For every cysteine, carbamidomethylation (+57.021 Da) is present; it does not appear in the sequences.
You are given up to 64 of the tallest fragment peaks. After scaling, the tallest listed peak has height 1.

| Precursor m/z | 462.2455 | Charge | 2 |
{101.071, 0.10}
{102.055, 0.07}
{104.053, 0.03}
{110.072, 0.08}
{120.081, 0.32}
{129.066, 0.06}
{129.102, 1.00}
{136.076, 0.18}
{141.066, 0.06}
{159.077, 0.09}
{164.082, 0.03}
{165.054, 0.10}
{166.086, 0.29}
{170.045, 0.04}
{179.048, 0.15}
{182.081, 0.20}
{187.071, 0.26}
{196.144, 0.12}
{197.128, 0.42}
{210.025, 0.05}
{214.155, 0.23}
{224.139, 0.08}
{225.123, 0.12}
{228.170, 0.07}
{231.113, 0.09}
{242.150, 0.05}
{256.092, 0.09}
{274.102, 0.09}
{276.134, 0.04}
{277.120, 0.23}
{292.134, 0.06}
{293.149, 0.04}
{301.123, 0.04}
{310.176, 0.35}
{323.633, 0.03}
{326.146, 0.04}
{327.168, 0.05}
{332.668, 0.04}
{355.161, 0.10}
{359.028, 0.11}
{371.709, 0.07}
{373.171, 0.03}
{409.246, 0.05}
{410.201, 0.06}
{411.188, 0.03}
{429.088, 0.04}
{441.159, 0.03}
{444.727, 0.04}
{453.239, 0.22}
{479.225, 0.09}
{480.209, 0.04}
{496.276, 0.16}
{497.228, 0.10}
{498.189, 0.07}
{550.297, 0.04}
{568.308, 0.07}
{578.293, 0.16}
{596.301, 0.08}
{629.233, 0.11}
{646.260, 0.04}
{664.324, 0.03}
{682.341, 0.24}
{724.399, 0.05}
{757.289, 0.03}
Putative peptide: QLGESVKY [99%]
Calculated monoisotopic mass: 922.4760 Da | Mass error: +0.5 ppm | Matched intensity: 36% | Backbone bonds with an ion: 5 of 7 | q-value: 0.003 | Measured neutral mass: 922.476 Da
Peak identities: 101.071: a1; 102.055: imm E; 136.076: imm Y; 182.081: y1; 214.155: a2; 224.139: b2-H2O; 225.123: b2-NH3; 242.150: b2; 256.092: int. GES-H2O; 274.102: int. GES; 293.149: y2-NH3; 310.176: y2; 332.668: y6-H2O 2+; 371.709: b7 2+; 373.171: int. GESV; 409.246: y3; 410.201: b4-H2O; 411.188: b4-NH3; 453.239: precursor-H2O 2+; 496.276: y4; 596.301: b6-H2O; 664.324: y6-H2O; 682.341: y6; 724.399: b7-H2O

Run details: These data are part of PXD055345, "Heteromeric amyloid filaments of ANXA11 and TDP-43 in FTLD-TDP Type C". Source species: Homo sapiens. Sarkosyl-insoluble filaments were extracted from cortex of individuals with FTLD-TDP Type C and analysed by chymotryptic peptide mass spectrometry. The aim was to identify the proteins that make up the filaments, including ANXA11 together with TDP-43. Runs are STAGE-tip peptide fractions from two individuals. Sarkosyl-insoluble filaments, HFIP disassembly, urea, reduction/alkylation, chymotrypsin digestion, STAGE-tip fractionation (5-60% MeCN), nanoLC C18, Q Exactive Plus, DDA top15. Experimental condition: material: prefrontal cortex, sarkosyl-insoluble filament extract; clinical group: FTLD-TDP type C; extract: sarkosyl-insoluble, chymotrypsin digest; fraction: 1. Proteolytic enzyme: chymotrypsin. The spectra come from Q Exactive Plus, and fragmentation was by HCD.